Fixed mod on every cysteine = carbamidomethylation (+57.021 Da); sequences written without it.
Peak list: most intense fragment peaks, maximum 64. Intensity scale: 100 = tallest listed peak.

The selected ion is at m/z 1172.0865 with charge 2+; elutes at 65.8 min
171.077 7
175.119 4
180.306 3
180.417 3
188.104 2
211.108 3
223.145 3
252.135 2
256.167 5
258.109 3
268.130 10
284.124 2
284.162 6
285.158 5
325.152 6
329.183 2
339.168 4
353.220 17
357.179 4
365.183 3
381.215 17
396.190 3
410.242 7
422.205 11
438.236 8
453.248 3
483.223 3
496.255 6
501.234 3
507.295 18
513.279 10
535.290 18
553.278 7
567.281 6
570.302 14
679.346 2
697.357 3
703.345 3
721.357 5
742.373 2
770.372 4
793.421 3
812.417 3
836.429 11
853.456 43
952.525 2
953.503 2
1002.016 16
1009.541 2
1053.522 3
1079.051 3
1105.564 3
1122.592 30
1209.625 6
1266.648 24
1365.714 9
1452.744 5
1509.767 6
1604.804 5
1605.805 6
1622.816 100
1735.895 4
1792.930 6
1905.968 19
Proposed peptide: GEPGPP[+15.9949]GLP[+15.9949]GSVGSP[+15.9949]GVP[+15.9949]GIGPP[+15.9949]GAR
How sure: 70%
Precursor neutral mass: 2342.158 Da
Fragment matches: internal P[+15.9949]G (171.077); y1 (175.119); internal PP[+15.9949] (211.108); internal PGP (252.135); internal P[+15.9949]GS (258.109); internal GPP[+15.9949] (268.130); b3 (284.124); internal P[+15.9949]GL (284.162); internal GPP[+15.9949]G (325.152); internal PP[+15.9949]GA (339.168); internal P[+15.9949]GSV (357.179); internal PGPP[+15.9949] (365.183); internal PP[+15.9949]GL (381.215); internal PGPP[+15.9949]G (422.205); internal P[+15.9949]GIGP (438.236); y5-NH3 (496.255); internal P[+15.9949]GSVGS (501.234); y5 (513.279); internal PGPP[+15.9949]GL (535.290); y6-NH3 (553.278); y6 (570.302); b8-H2O (703.345); b8 (721.357); y9-NH3 (836.429); y9 (853.456); y10 (952.525); y22++ (1002.016); y11 (1009.541); y24++ (1079.051); y12-NH3 (1105.564); y12 (1122.592); y13 (1209.625); y14 (1266.648); y15 (1365.714); y16 (1452.744); y17 (1509.767); y18-H2O (1604.804); y18-H2O isotope (1605.805); y18 (1622.816); y19 (1735.895); y20 (1792.930); y21 (1905.968)

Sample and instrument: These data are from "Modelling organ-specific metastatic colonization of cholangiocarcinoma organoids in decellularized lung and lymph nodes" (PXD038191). Sample organism: Homo sapiens. Recorded for this sample: material: decellularized lung tissue. The proteins had been digested by trypsin. Instrument = Orbitrap Fusion Lumos; fragmentation = HCD.